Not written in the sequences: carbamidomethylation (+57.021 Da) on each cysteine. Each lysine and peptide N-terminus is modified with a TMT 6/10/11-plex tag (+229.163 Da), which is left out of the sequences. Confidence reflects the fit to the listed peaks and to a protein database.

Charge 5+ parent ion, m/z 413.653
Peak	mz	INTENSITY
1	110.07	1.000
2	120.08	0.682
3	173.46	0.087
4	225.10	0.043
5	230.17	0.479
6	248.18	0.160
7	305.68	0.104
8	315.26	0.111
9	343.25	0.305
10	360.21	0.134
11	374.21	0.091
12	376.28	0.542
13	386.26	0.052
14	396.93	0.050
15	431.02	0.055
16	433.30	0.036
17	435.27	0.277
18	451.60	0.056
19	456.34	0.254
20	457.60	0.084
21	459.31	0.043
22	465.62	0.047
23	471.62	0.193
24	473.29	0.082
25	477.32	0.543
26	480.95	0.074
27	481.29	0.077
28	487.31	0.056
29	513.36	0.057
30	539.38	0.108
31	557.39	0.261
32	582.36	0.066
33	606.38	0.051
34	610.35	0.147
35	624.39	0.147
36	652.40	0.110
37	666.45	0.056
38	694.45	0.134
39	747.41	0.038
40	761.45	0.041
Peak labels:
376.28 y1
477.32 y2
624.39 y3
761.45 y4
457.60 y7+++
343.25 b1
456.34 b2
557.39 b3
694.45 b4
396.93 b6+++
652.40 b7++
435.27 b7+++
480.95 b8+++
459.31 y2-H2O
606.38 y3-H2O
539.38 b3-H2O
315.26 a1
666.45 a4
473.29 int(KD)
610.35 int(HKD)
747.41 int(HHKD)
110.07 imm H
120.08 imm F
230.17 whole tag
481.29 b8+++ 13C
Likeliest peptide: LLTHHKDHFTK
Confidence in the match: 0.99
Alternatives: none in contention
Modifications: only the fixed ones
Chemical formula: C87[13C]12H157N22[15N]3O22
Intensity explained: 82%
Protein: T-complex protein 1 subunit beta (CCT2, P78371)

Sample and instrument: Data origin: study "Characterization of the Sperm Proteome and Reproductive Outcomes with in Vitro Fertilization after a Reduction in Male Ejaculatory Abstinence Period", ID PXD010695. This sample is of Homo sapiens origin. Sample conditions: material: sperm from semen; clinical group: normal. Digested with trypsin. Tandem mass spectra were obtained on Orbitrap Fusion by means of HCD fragmentation.